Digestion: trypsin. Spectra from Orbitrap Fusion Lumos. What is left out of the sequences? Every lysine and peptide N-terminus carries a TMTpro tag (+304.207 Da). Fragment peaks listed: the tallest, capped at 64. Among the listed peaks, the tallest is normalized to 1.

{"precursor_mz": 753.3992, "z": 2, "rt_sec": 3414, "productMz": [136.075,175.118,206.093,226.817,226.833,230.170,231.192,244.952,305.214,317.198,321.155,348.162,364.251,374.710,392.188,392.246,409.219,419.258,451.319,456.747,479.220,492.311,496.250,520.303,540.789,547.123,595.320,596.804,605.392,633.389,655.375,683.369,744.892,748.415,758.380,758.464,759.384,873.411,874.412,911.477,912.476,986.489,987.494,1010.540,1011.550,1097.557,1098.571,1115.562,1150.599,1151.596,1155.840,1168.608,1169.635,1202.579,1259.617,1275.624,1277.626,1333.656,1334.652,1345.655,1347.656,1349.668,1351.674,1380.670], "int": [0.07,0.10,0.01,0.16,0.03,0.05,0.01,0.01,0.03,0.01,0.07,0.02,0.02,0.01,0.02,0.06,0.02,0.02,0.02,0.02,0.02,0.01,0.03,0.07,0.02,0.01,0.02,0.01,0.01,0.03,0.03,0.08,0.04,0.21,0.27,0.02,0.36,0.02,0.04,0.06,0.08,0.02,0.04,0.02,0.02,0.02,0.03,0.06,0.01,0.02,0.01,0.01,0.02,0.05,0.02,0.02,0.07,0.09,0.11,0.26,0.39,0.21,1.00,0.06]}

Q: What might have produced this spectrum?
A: SQLDYVSAYR, almost certain

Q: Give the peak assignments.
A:
- imm Y, 136.075
- y1, 175.118
- tag ion, 305.214
- y2-NH3, 321.155
- a1, 364.251
- y3-NH3, 392.188
- b1, 392.246
- y3, 409.219
- y4-NH3, 479.220
- a2, 492.311
- y4, 496.250
- b2, 520.303
- y5, 595.320
- a3, 605.392
- b3, 633.389
- b4, 748.415
- y6, 758.380
- y7, 873.411
- b5, 911.477
- y8, 986.489
- b6, 1010.540
- b8-H2O, 1150.599
- b8-NH3, 1151.596
- b8, 1168.608

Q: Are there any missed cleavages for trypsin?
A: No, none.

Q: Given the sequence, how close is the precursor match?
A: Taking 753.3996 as the calculated m/z, the error equals -0.5 ppm.